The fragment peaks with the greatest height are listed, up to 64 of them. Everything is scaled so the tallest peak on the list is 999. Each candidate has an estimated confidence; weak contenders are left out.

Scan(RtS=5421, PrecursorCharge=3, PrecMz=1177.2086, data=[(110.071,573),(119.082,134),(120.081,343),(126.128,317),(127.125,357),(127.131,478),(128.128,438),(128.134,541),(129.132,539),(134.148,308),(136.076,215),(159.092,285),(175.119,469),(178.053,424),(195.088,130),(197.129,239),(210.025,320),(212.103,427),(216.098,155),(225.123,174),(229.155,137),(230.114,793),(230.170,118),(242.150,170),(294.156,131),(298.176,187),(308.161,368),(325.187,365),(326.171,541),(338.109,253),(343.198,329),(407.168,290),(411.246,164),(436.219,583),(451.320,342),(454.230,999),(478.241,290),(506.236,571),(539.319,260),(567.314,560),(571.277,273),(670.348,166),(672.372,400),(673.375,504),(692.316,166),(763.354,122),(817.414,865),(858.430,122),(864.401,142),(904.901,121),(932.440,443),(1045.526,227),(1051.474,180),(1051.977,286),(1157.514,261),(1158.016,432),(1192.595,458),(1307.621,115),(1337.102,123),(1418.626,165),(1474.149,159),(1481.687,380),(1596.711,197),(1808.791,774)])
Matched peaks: 110.071 (H immonium); 120.081 (F immonium); 136.076 (Y immonium); 159.092 (W immonium); 175.119 (y1); 195.088 (internal HG); 197.129 (a2); 212.103 (internal TQ-H2O); 225.123 (b2); 230.114 (internal TQ); 242.150 (internal QI); 294.156 (internal HGV); 298.176 (a3); 308.161 (b3-H2O); 325.187 (internal LTQ-H2O); 326.171 (b3); 343.198 (internal LTQ); 407.168 (internal PDHG); 411.246 (y3); 436.219 (b4-H2O); 454.230 (b4); 506.236 (internal PDHGV); 539.319 (a5); 567.314 (b5); 571.277 (y4); 670.348 (y5); 817.414 (y6); 858.430 (b7); 904.901 (y15^2+); 932.440 (y7); 1045.526 (y8); 1051.474 (y18^2+); 1051.977 (y18^2+ M+1); 1157.514 (y20^2+); 1158.016 (y20^2+ M+1); 1192.595 (y9); 1307.621 (y10); 1481.687 (y12); 1596.711 (y13); 1808.791 (y15)
Shortlist:
1. [Gln->pyro-Glu]-QLTQIQYTAWPDHGVPDDSSDFLDFVC[Carbamidomethyl]HVR (99%)
Mods: cyclisation to pyroglutamate on the N-terminus and carbamidomethylation on C27 | Chemical formula: C158H225N41O50S | Calculated mass: 3528.6045 Da | Precursor mass error: -0.1 ppm | Share of listed intensity explained: 68% | Backbone bonds with an ion: 19 of 29 | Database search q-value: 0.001 | Source protein: Tyrosine-protein phosphatase non-receptor type 4 (Ptpn4, Q9WU22) | Residues: 809-838 | Observed mass: 3528.604 Da

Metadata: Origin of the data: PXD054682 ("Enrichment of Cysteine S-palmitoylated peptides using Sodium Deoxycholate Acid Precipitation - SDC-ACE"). Species listed for the study: Acyrthosiphon pisum and Mus musculus. The study introduces SDC-ACE, an enrichment method for S-palmitoylated peptides based on their co-precipitation with sodium deoxycholate under acidic conditions. It is applied to mouse brain, to six mouse tissues compared by TMTpro labelling, and to brains of diabetic db/db mice versus wild type. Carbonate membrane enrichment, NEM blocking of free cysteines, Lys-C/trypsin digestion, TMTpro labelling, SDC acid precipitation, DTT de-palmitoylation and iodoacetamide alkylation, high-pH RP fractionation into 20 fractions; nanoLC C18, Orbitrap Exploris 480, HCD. Conditions of this sample: material: tissue membrane protein fraction (pooled TMT mix of six tissues); tmt channels: kidney, heart, brain, liver, brown adipose tissue, white adipose tissue (2 replicates each), tissue mixture; extract: SDC-ACE enriched de-palmitoylated peptides; method: TMTpro labelling, high pH RP fractionation, Orbitrap Exploris 480, HCD; fraction: high pH fraction 02. Cleaved with trypsin. Acquired with HCD fragmentation.